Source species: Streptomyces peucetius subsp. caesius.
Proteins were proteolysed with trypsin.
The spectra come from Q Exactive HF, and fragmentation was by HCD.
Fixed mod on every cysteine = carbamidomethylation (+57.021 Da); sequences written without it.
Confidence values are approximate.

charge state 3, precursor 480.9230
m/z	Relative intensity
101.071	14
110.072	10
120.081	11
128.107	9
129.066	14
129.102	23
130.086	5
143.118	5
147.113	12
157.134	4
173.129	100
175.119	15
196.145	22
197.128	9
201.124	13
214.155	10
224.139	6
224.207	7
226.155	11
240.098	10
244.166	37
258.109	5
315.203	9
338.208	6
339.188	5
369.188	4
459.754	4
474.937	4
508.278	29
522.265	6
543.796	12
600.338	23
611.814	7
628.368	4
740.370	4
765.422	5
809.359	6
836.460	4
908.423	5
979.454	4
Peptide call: TVEQFAHDVVAPK, 0.99
PTMs: none
Explained intensity: 57%
Backbone bonds with an ion: 7 of 12
Protein match: Acyl-CoA dehydrogenase family protein (OGH68_12660, A0ABY6I5H7)
Position in protein: 17-29
Stretches of unproven order: T1-V2, E3-F5, D8-V10
Peak identities:
173.129 a2
244.166 y2
129.102 y1-H2O
101.071 immonium Q
201.124 b2
147.113 y1
226.155 y2-H2O
120.081 immonium F
110.072 immonium H
240.098 int EQ-H2O
315.203 y3
611.814 y11-H2O++
258.109 int EQ
765.422 y7
130.086 y1-NH3
628.368 y6
836.460 y8